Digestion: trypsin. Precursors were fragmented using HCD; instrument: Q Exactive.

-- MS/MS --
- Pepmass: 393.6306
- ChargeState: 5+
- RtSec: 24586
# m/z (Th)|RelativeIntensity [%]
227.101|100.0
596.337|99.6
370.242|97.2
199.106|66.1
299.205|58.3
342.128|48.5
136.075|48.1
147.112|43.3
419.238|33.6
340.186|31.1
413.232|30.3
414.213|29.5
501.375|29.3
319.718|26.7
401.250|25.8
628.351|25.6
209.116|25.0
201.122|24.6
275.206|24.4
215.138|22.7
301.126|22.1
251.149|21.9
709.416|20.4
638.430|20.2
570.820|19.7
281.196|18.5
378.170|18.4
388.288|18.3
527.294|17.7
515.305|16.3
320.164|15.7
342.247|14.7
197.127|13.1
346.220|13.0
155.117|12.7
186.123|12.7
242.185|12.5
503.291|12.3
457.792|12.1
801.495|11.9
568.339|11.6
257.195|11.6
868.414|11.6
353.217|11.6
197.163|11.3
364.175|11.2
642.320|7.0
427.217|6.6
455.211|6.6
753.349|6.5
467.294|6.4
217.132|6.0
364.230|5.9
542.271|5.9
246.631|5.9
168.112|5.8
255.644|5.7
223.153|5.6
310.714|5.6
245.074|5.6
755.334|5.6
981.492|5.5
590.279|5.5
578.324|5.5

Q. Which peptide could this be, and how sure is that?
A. KGLAPEIPEDLYHLIKK
How sure: very high, 99%

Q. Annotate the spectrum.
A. 227.101 [internal PE], 596.337 [b6], 370.242 [b4], 199.106 [internal PE-CO], 299.205 [b3], 342.128 [internal PED], 136.075 [Y immonium], 147.112 [y1], 419.238 [y10+++], 340.186 [internal PEI], 414.213 [internal LYH], 501.375 [y4], 319.718 [y5++], 401.250 [y6++], 628.351 [y10++], 275.206 [y2], 301.126 [internal YH], 251.149 [internal HL], 709.416 [b7], 638.430 [y5], 570.820 [y9-H2O++], 281.196 [b3-H2O], 388.288 [y3], 527.294 [internal LYHL], 515.305 [y8++], 342.247 [a4], 186.123 [b2], 242.185 [internal IK], 457.792 [y7++], 801.495 [y6], 568.339 [a6], 257.195 [y2-H2O], 353.217 [b4-NH3], 455.211 [internal IPED], 467.294 [b5], 364.230 [internal HLI], 168.112 [b2-H2O], 223.153 [internal HL-CO], 245.074 [internal ED], 755.334 [internal PEDLYH], 578.324 [b6-H2O]

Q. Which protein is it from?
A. Small ribosomal subunit protein uS15 (TRIADDRAFT_36727, B3SBL0, Trichoplax adhaerens), residues 78 to 94.

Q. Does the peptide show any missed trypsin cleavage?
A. Cleavage was missed after K1 and K16, for a total of 2.

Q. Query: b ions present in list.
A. b2, b3, b4, b5, b6 and b7.

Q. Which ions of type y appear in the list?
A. y1, y2, y3, y4, y5, y6, y7, y8 and y10.